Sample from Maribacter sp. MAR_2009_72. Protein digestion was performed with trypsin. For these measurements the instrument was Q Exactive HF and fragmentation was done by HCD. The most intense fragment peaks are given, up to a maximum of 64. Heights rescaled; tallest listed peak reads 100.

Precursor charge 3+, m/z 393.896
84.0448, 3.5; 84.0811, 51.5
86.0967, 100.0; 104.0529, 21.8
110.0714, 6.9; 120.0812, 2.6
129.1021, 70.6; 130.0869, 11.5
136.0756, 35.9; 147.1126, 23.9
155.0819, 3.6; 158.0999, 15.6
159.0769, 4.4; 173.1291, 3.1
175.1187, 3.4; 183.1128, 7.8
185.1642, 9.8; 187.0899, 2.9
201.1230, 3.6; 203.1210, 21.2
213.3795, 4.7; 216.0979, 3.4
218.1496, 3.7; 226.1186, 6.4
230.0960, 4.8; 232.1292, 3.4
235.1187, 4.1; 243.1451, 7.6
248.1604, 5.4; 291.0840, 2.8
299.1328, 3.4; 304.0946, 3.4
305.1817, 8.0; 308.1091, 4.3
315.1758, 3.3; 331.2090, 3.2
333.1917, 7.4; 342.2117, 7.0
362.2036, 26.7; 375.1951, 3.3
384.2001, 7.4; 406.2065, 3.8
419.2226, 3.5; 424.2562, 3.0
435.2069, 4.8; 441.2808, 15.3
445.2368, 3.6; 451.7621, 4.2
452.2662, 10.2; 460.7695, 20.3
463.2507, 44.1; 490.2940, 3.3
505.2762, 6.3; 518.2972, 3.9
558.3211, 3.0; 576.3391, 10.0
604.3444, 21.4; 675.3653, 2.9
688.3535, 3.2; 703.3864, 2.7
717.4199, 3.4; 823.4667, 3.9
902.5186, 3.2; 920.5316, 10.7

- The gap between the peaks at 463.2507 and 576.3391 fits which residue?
  The residue mass of leucine or isoleucine (L/I) is 113.0841, which matches the gap of 113.0884.

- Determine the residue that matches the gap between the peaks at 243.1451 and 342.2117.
  A gap of 99.0666 fits valine (V), residue mass 99.0684.

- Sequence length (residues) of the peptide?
  11 residues in total.

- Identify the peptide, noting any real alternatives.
  NKVVYITGGTK (99%)

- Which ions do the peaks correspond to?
  y1 = 147.11 | y2 = 248.16 | y3 = 305.18 | y4 = 362.20 | y5 = 463.25 | y5^2+ = 232.13 | y6 = 576.34 | b2 = 243.15 | b3 = 342.21 | b4 = 441.28 | b5 = 604.34 | y1-H2O = 129.10 | y1-NH3 = 130.09 | y5-H2O = 445.24 | y6-H2O = 558.32 | b2-NH3 = 226.12 | b4-NH3 = 424.26 | internal TG = 159.08 | internal TGG = 216.10 | immonium K-NH3 = 84.08 | immonium L/I = 86.10 | immonium Y = 136.08

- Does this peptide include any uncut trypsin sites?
  missed=1; after K2.

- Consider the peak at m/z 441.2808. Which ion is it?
  m/z 441.2808 = b4; the first 4 residues (NKVV), charge 1+.

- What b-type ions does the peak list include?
  b2, b3, b4 and b5.

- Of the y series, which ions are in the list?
  y1, y2, y3, y4, y5 and y6.